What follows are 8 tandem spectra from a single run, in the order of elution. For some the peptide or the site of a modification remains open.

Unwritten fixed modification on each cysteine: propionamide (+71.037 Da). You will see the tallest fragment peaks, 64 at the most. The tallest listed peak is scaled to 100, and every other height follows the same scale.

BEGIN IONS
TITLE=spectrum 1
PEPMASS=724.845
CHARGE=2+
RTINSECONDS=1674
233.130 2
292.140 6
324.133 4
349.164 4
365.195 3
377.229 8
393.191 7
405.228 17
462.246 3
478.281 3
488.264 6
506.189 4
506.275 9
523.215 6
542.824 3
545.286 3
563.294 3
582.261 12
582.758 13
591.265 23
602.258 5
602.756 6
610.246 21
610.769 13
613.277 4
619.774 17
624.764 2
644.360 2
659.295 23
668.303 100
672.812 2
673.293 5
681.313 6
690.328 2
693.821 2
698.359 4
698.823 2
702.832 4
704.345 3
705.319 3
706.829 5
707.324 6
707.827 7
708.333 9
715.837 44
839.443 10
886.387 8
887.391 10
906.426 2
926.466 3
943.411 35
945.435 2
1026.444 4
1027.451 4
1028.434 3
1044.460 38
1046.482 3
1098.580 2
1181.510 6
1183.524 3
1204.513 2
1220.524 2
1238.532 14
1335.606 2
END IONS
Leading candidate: LPGHTGYLSCCR, probability 0.99
Bond coverage: 9 of 11 | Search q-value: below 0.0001
Explained peaks:
349.16 y(2)
523.22 y(3)
610.25 y(4)
886.39 y(6)
943.41 y(7)
1044.46 y(8)
1181.51 y(9)
591.27 y(9)++
1238.53 y(10)
619.77 y(10)++
1335.61 y(11)
668.30 y(11)++
405.23 b(4)
506.28 b(5)
563.29 b(6)
839.44 b(8)
926.47 b(9)
506.19 y(3)-NH3
705.32 y(5)-H2O
1026.44 y(8)-H2O
1027.45 y(8)-NH3
582.26 y(9)-H2O++
582.76 y(9)-NH3++
1220.52 y(10)-H2O
610.77 y(10)-H2O++
659.30 y(11)-H2O++
488.26 b(5)-H2O
545.29 b(6)-H2O
708.33 b(7)-H2O
377.23 a(4)
715.84 precursor-H2O++
292.14 internal PGH
393.19 internal PGHT
613.28 internal PGHTGY

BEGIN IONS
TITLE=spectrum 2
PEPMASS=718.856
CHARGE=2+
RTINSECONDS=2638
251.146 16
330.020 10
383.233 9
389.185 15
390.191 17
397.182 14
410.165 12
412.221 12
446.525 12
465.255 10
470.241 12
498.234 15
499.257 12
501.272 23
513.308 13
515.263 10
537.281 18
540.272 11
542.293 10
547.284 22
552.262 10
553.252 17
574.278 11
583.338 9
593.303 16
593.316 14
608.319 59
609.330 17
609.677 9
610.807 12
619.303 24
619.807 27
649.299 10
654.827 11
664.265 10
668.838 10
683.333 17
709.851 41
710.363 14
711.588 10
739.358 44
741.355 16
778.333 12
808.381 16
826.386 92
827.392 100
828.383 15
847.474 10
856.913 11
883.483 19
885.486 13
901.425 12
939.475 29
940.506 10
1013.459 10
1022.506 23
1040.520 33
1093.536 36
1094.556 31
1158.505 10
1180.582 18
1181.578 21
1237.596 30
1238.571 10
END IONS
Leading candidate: AGAGSAT[-18.0106]LSMAYAGAR, probability 0.85
Bond coverage: 11 of 15 | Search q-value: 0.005 | Protein's organism: Homo sapiens
Explained peaks:
537.28 y(5)
608.32 y(6)
739.36 y(7)
826.39 y(8)
939.48 y(9)
470.24 y(9)++
1022.51 y(10)
1093.54 y(11)
547.28 y(11)++
1180.58 y(12)
1237.60 y(13)
619.30 y(13)++
654.83 y(14)++
683.33 y(15)++
498.23 b(7)
808.38 y(8)-H2O
397.18 b(6)-H2O
593.30 b(8)-H2O
709.85 precursor-H2O++
619.81 y(13)++ M+1
1181.58 y(12) M+1

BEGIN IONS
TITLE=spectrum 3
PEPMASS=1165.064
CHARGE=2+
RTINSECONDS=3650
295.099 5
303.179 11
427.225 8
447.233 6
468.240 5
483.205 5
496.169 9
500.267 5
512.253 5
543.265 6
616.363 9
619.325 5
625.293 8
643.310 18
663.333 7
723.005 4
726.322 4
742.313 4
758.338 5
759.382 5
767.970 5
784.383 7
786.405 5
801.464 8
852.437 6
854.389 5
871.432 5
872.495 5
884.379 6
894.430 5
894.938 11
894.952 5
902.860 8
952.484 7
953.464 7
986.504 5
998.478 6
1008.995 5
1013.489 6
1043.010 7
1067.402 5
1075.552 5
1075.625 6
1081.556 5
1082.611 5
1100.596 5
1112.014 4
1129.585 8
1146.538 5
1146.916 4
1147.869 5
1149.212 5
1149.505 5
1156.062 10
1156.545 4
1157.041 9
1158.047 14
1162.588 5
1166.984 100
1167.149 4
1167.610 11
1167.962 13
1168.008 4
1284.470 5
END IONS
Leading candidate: N[+0.9840]QALNTDNYGHDLASVQALQR, probability 0.40; alternatively NQALN[+0.9840]TDNYGHDLASVQALQR, probability 0.15
Explained peaks for the leading candidate:
303.18 y(2)
801.46 y(7)
872.50 y(8)
1100.60 y(10)
619.33 y(11)++
786.41 y(14)++
894.43 y(16)++
643.31 b(6)
758.34 b(7)
1082.61 y(10)-H2O
625.29 b(6)-H2O
1156.06 precursor-H2O++
1156.55 precursor-NH3++
894.94 y(16)++ M+1
1157.04 precursor-NH3++ M+1

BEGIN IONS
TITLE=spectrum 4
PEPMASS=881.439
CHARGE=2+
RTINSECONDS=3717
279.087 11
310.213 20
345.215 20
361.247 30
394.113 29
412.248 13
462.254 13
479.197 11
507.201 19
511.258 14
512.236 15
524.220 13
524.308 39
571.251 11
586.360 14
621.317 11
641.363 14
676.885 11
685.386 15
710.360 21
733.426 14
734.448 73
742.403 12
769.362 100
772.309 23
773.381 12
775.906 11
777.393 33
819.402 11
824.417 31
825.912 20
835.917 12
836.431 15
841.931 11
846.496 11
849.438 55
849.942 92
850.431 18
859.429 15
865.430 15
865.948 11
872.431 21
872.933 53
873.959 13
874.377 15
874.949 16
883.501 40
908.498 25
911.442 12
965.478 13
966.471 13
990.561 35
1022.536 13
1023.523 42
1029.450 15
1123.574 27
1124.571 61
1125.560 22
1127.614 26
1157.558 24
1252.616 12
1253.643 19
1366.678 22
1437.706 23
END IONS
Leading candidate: M[+15.9949]MDLQHGSLFLQTPK, probability 0.85; alternatively MM[+15.9949]DLQHGSLFLQTPK, probability 0.15
Bond coverage: 9 of 14 | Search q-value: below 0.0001 | Protein's organism: Homo sapiens
Explained peaks for the leading candidate:
345.22 y(3)
586.36 y(5)
733.43 y(6)
846.50 y(7)
990.56 y(9)
1127.61 y(10)
742.40 y(13)++
279.09 b(2)
394.11 b(3)
507.20 b(4)
772.31 b(6)
1029.45 b(9)
479.20 a(4)
849.44 precursor-CH4SO++
872.43 precursor-H2O++
872.93 precursor-NH3++
849.94 precursor-CH4SO++ M+1

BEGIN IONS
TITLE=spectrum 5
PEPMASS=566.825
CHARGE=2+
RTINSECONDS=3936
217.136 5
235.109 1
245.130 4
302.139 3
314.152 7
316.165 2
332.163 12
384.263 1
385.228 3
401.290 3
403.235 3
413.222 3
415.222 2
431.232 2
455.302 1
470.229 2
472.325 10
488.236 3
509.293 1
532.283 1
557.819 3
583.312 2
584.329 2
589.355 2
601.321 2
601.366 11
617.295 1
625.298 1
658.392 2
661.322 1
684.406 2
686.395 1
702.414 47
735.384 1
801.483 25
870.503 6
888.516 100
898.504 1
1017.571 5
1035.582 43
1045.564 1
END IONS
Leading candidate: PFSVTEALIR, probability 0.99
Bond coverage: 7 of 9 | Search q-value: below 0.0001 | Protein's organism: Homo sapiens
Explained peaks:
401.29 y(3)
472.33 y(4)
601.37 y(5)
702.41 y(6)
801.48 y(7)
888.52 y(8)
1035.58 y(9)
245.13 b(2)
332.16 b(3)
431.23 b(4)
532.28 b(5)
661.32 b(6)
384.26 y(3)-NH3
455.30 y(4)-NH3
584.33 y(5)-NH3
684.41 y(6)-H2O
870.50 y(8)-H2O
1017.57 y(9)-H2O
509.29 y(9)-H2O++
314.15 b(3)-H2O
413.22 b(4)-H2O
217.14 a(2)
403.24 a(4)
557.82 precursor-H2O++
235.11 internal FS
415.22 internal TEAL

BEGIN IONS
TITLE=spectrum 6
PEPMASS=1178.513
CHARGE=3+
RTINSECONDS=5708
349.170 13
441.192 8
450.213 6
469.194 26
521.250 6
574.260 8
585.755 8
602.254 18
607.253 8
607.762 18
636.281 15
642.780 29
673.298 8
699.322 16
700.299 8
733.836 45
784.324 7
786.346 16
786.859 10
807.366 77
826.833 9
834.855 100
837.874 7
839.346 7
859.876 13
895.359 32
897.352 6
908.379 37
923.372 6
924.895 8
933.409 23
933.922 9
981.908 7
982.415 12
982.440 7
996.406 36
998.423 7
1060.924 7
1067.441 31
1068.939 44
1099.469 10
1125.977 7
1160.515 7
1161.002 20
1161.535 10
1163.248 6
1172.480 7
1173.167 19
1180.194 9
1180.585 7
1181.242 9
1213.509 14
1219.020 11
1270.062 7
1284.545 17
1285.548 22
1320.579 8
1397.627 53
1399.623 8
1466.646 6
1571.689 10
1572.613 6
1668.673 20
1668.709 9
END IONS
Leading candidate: QS[+79.9663]FTGHVSDINAVSFFPNGYAFATGSDDATCR, probability 0.35; alternatively QSFT[+79.9663]GHVSDINAVSFFPNGYAFATGSDDATCR, probability 0.25; alternatively QSFTGHVS[+79.9663]DINAVSFFPNGYAFATGSDDATCR, probability 0.15; alternatively QSFTGHVSDINAVSFFPNGY[+79.9663]AFATGSDDATCR, probability 0.05
Explained peaks for the leading candidate:
349.17 y(2)
450.21 y(3)
521.25 y(4)
636.28 y(5)
895.36 y(8)
996.41 y(9)
1067.44 y(10)
607.76 y(11)++
1285.55 y(12)
1160.52 b(21)++

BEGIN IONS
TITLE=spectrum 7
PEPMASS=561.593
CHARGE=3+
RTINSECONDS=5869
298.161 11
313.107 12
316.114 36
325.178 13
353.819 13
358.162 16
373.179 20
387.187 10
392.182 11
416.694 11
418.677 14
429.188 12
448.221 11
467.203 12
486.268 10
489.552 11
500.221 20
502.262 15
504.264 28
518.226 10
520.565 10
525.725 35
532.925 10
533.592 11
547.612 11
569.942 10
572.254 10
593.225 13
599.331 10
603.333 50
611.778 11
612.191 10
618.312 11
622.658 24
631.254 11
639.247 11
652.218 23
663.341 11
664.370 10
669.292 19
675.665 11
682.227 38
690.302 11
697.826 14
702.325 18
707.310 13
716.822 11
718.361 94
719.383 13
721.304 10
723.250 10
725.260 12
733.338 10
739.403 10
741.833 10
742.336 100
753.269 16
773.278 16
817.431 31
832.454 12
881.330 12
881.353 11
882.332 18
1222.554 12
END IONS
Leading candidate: SLADELALVDVLEDK with an iron(III) ion in place of three protons (+52.911 Da) (unlocalised), probability 0.90
Protein's organism: Homo sapiens
Explained peaks:
504.26 y(4)
603.33 y(5)
718.36 y(6)
817.43 y(7)
741.83 y(13)++
387.19 b(4)
682.23 b(6)
753.27 b(7)
358.16 internal LED

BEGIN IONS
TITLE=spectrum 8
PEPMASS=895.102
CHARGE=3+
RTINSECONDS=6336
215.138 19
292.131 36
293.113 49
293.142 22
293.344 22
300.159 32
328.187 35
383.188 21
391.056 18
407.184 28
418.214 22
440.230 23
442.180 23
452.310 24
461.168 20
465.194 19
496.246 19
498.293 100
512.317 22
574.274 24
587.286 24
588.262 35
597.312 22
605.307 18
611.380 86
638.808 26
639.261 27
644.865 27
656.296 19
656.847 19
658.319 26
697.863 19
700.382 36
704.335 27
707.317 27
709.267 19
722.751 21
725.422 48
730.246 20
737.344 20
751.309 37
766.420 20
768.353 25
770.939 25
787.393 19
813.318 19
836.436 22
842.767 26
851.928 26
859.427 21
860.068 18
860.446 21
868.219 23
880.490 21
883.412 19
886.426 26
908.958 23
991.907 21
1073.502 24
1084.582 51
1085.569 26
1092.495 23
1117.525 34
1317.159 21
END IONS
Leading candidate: VDIVAINDPFIDLNYMVYMFQY, probability 0.90
Bond coverage: 6 of 21 | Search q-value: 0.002 | Protein's organism: Homo sapiens
Explained peaks:
751.31 y(5)
328.19 b(3)
498.29 b(5)
611.38 b(6)
725.42 b(7)
1084.58 b(10)
292.13 y(2)-H2O
293.11 y(2)-NH3
442.18 internal YMF

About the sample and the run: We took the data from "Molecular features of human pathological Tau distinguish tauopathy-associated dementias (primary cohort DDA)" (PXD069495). The sample was obtained from Homo sapiens. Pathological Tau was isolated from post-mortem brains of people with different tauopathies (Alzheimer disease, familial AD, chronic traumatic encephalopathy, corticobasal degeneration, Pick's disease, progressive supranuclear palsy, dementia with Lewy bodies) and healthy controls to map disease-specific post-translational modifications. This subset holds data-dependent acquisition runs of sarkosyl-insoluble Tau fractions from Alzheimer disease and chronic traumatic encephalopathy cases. Sample conditions: material: cerebral cortex; clinical group: Alzheimer disease; extract: sarkosyl-insoluble fraction. The protein sample was treated with trypsin for digestion. Measured on timsTOF Pro.